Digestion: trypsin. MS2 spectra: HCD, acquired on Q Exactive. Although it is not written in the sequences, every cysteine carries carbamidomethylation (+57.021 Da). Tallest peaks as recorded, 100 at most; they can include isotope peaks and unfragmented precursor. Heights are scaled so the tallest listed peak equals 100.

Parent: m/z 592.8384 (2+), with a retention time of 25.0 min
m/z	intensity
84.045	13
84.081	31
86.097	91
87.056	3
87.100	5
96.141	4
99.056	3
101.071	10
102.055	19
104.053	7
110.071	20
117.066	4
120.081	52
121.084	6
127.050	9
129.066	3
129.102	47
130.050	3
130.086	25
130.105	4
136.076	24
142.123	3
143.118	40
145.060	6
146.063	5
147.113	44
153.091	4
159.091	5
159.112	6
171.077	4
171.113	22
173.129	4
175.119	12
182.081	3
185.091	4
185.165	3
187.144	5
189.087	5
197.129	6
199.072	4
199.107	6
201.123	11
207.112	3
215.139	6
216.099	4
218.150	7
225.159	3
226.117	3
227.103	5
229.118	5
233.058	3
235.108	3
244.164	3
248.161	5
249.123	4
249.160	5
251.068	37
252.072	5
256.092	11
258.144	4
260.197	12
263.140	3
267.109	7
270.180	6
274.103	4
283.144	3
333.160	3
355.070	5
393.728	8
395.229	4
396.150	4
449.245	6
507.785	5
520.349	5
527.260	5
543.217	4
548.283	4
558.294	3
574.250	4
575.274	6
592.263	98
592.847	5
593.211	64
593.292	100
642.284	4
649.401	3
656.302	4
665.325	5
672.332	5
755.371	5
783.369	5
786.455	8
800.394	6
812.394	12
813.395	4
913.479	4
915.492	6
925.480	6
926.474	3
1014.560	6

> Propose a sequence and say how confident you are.
GIVEHEFIIK
Confidence: confident, 99%
Alternatives: none

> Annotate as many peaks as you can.
y1 +K = 147.113, y2 +I = 260.197, y4 +FI = 520.349, y6 +HE = 786.455, y6++ = 393.728, y7 +E = 915.492, y8 +V = 1014.560, y8++ = 507.785, b2 +GI = 171.113, b3 +V = 270.180, b6 +EHE = 665.325, b7 +F = 812.394, b8 +I = 925.480, y1-H2O = 129.102, y1-NH3 = 130.086, y7-H2O++ = 449.245, a2 = 143.118, int(VE-CO) = 201.123, int(VE) = 229.118, int(EH) = 267.109, int(EHE) = 396.150, int(HEFI) = 527.260, int(EHEF) = 543.217, imm(E-H2O) = 84.045, imm(K-NH3) = 84.081, imm(L/I) = 86.097, imm(E) = 102.055, imm(H) = 110.071, imm(F) = 120.081, imm(L/I) iso1 = 87.100, imm(F) iso1 = 121.084, y1-H2O iso1 = 130.105, b7 iso1 = 813.395

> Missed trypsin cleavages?
Missed cleavages: none.

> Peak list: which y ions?
y1, y2, y4, y6, y7 and y8.